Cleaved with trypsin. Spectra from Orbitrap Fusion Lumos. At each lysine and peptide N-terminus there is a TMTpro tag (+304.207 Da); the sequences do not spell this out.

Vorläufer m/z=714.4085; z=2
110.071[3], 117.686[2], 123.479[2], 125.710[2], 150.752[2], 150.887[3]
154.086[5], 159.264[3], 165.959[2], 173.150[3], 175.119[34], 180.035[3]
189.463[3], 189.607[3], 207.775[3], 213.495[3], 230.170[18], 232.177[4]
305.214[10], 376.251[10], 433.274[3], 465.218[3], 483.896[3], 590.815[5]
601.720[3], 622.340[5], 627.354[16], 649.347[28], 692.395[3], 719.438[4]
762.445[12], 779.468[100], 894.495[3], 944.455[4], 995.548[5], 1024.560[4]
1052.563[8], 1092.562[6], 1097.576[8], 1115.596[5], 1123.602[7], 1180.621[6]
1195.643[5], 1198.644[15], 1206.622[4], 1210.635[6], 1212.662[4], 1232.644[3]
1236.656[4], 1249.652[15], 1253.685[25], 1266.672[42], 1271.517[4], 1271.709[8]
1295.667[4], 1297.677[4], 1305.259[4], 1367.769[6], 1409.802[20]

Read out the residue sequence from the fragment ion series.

The neutral mass calculated from the precursor m/z 714.4085 and charge 2+ is 1426.802 Da.

y series | from C-terminus | start H2O + H+ (19.018):
y1 175.119: +156.101 = R
y(n) 779.468: +604.349 = an open gap
y(n) 894.495: +115.027 = D
y(n) 995.548: +101.053 = T
y(n) 1052.563: +57.015 = G
Subtracting the last y ion from MH+: 375.25 = A with the terminal +304.21

The b-ion series, read from the N-terminus, with a start of 1.007 (one proton):
b1 376.251: +375.244 = A with the terminal +304.21
b2 433.274: +57.023 = G
b4 649.347: +216.073 = tentatively D + T, or E + S, order unknown
b(n) 1253.685: +604.338 = an open gap
Interval from the last b ion to the full peptide (MH+ less H2O): 156.11 = R

Putting the steps together: AGTD<gap 604.338>R. This is not a full sequence.

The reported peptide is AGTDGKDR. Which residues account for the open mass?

The gap of 604.338 is GK(tmtpro)D, calculated 604.351.
Total: 1426.803 Da calculated, 1426.802 Da from the precursor.

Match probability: 95%
Identified fragments:
y1	175.119
cleaved tag	305.214
b1	376.251
b2	433.274
b7++	627.354
b4	649.347
y4-NH3	762.445
y4	779.468
y5	894.495
y6	995.548
y7	1052.563
b7	1253.685